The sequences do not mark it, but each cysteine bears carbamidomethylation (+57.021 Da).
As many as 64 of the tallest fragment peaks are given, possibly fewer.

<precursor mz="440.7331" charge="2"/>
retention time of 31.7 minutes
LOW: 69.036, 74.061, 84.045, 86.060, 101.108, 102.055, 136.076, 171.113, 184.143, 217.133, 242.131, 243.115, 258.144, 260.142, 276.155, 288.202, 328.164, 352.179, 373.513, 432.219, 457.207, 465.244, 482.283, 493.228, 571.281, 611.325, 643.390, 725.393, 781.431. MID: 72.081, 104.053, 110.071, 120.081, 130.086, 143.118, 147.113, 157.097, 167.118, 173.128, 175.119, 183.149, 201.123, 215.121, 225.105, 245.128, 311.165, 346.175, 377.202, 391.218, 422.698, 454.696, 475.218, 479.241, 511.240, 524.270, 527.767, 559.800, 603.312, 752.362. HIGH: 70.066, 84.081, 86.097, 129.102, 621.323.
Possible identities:
1) KMPFTEK 99%
PTMs: none; Explained intensity: 58%; Backbone bonds with an ion: 6 of 6; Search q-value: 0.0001; Protein: X-ray repair cross-complementing protein 6 (XRCC6, P12956); Residues: 445-451; Protein's organism: Homo sapiens; Neutral mass: 879.452 Da
Explained peaks: {"70.07": "P immonium", "74.06": "T immonium", "84.05": "E-18 immonium", "84.08": "K-17 immonium", "101.11": "a1", "102.06": "E immonium", "104.05": "M immonium", "120.08": "F immonium", "129.10": "y1-18", "130.09": "y1-17", "147.11": "y1", "242.13": "b2-18", "243.12": "b2-17", "258.14": "y2-18", "260.14": "b2", "276.16": "y2", "311.17": "y5^2", "328.16": "internal-PFT-18", "346.18": "internal-PFT", "377.20": "y3", "432.22": "parent-17^2", "475.22": "internal-PFTE", "524.27": "y4", "603.31": "y5-18", "621.32": "y5", "752.36": "y6"}

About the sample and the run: Taxonomy: Homo sapiens. Experimental condition: material: healthy skin; clinical group: healthy volunteer. The protease here was trypsin. The mass spectrometer used was Q Exactive, with HCD as the fragmentation method.